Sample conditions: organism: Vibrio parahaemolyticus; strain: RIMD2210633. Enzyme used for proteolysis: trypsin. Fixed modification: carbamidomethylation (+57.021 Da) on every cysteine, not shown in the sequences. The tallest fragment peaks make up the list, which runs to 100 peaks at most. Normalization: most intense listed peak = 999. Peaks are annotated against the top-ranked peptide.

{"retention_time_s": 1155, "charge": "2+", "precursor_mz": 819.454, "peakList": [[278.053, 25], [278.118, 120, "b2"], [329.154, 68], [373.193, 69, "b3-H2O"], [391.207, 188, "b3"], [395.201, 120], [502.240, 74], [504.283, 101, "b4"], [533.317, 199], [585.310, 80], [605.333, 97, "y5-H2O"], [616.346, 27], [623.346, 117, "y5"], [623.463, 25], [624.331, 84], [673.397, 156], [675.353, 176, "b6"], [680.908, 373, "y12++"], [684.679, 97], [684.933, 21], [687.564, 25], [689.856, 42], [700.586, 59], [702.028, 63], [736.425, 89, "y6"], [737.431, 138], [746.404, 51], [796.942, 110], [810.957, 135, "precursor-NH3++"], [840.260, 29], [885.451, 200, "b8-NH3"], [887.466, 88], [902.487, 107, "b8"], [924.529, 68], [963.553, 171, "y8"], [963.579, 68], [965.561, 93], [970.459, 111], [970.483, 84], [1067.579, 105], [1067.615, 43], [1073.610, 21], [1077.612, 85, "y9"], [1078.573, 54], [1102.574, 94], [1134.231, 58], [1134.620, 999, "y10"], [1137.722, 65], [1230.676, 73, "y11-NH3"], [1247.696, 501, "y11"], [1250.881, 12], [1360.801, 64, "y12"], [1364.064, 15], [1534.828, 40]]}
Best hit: NYLLGNQVIFDTLK - 0.99
Modifications: none; Calculated monoisotopic mass: 1636.8825 Da; Share of listed intensity explained: 59%; Bonds covered: 7 of 13; Order taken from the database: N1-Y2, Q7-V8, F10-K14